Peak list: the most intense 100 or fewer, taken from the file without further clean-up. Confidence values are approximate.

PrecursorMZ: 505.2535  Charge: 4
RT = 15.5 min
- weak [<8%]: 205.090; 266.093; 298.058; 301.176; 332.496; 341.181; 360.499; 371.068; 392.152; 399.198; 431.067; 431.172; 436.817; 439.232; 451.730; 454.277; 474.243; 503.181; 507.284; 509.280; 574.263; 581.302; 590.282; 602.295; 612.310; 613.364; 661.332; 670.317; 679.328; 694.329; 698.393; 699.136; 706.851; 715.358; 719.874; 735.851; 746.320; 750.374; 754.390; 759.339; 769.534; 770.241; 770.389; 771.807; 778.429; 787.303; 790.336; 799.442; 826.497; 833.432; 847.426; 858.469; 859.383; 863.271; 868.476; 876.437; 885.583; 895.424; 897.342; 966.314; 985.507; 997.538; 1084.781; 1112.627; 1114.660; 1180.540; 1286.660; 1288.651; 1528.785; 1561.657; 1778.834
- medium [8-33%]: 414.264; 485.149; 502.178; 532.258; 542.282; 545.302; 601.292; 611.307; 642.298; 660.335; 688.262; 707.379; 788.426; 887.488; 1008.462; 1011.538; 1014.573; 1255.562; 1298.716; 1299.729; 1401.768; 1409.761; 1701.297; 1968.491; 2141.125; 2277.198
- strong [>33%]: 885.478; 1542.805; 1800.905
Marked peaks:
  414.264 y4
  545.302 y5
  660.335 y6
  788.426 y7
  885.478 y8
  507.284 y9 2+
  1112.627 y10
  1298.716 y11
  1542.805 y13
  1409.761 y12-H2O
  1800.905 y15-NH3
  341.181 internal PKD
  1299.729 y11 iso1
Rank 1: AEQFDEWVKPKDMLGPK, 0.90
Molecular formula: C92H140N22O27S | Error: -6.4 ppm | Intensity explained: 37% | Bonds covered: 9 of 16 | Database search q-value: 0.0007 | Precursor neutral mass: 2016.985 Da

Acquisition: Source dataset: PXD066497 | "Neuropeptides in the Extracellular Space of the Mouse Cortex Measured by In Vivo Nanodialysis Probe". The biological material was derived from Mus musculus. The experiment did not involve protease digestion of the sample. Acquisition instrument: timsTOF Pro.